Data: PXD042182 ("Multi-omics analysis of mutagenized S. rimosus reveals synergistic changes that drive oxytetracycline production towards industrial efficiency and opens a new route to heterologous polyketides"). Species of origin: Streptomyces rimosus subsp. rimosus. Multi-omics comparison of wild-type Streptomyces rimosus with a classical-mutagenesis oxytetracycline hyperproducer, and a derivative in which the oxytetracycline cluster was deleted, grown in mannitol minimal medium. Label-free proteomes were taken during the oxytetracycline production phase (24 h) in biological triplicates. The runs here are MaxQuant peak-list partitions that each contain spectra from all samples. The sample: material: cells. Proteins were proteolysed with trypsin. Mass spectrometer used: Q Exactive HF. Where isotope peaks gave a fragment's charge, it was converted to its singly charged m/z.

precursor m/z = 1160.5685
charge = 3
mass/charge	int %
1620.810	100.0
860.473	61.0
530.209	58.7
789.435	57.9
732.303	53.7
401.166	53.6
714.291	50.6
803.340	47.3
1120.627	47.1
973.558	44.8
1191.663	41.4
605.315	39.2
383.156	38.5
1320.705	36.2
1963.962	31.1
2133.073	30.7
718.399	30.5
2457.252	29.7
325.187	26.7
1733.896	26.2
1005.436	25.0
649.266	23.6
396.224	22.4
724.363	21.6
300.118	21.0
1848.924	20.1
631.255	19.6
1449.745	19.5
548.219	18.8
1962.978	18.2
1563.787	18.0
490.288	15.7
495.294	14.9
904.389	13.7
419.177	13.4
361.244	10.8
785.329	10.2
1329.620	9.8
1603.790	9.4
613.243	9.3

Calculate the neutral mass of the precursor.
3478.684 Da [(m/z − 1.00728) × 3].

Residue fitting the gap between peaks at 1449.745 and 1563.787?
A residue mass of 114.043, that of asparagine (N), matches the observed gap of 114.042.

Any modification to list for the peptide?
Yes, the following: acetylation on the N-terminus.

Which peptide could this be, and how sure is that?
[Acetyl]-TSSTETTATTPQVAVNDIGNEEAFLAAIDETIK
Posterior probability: 0.99

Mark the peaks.
361.244 -> y3, 490.288 -> y4, 605.315 -> y5, 718.399 -> y6, 789.435 -> y7, 860.473 -> y8, 973.558 -> y9, 1120.627 -> y10, 1191.663 -> y11, 1320.705 -> y12, 1449.745 -> y13, 1563.787 -> y14, 1620.810 -> y15, 1733.896 -> y16, 1848.924 -> y17, 1962.978 -> y18, 2133.073 -> y20, 2457.252 -> y23, 419.177 -> b4, 548.219 -> b5, 649.266 -> b6, 1603.790 -> y15-NH3, 300.118 -> b3-H2O, 401.166 -> b4-H2O, 530.209 -> b5-H2O, 631.255 -> b6-H2O, 732.303 -> b7-H2O, 803.340 -> b8-H2O, 904.389 -> b9-H2O, 1005.436 -> b10-H2O, 1329.620 -> b13-H2O, 325.187 -> int(PQV), 396.224 -> int(PQVA), 495.294 -> int(PQVAV)

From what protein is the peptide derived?
S1 motif domain-containing protein (SRIMR7_31195, A0ABY3Z946), residues 2 to 34.

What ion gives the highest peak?
At m/z 1620.810 the ion is y15, which denotes the last 15 residues (GNEEAFLAAIDETIK), charge 1+.